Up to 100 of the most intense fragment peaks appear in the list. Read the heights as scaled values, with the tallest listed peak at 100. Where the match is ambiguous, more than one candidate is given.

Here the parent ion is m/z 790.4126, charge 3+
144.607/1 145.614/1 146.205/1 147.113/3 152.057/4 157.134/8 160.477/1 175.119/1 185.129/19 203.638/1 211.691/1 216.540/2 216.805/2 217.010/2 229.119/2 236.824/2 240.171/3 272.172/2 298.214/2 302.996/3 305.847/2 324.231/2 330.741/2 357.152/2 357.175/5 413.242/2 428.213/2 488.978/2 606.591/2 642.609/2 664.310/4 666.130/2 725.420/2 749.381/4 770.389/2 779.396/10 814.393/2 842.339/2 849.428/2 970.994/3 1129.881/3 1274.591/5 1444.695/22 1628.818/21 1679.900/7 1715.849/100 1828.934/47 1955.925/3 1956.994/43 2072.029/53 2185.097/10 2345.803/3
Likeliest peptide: LALDQLSALGLGGARPGDEGMATR
Estimated probability: 0.90
Modifications: none; Molecular formula: C99H169N31O34S; Precursor mass error: -0.4 ppm; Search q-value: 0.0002; Protein: RNA-binding protein MEX3D (Mex3d, Q3UE17); Protein positions: 52-75; Species: Mus musculus
Annotation: y18 (1715.849); y21 (2072.029); y19 (1828.934); y20 (1956.994); y15 (1444.695); y17 (1628.818); b2 (185.129); y22 (2185.097); y16^2 (779.396); a2 (157.134); internal LDQ (357.175); y13 (1274.591); y6 (664.310); y18-H2O^2 (849.428); b4 (413.242); internal ALDQ (428.213); y16-H2O^2 (770.389); internal LD (229.119); b3 (298.214); y1 (175.119)

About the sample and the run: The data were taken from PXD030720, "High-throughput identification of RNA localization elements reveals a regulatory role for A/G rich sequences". Sampled organism(s): Mus musculus. The sample: material: RNA pull-down eluate from differentiated neuronal cell lysate; extract: desthiobiotinylated RNA affinity purification. The enzyme used for digestion was trypsin. MS used: Q Exactive HF. Note that fragments of known charge are reported as if singly charged.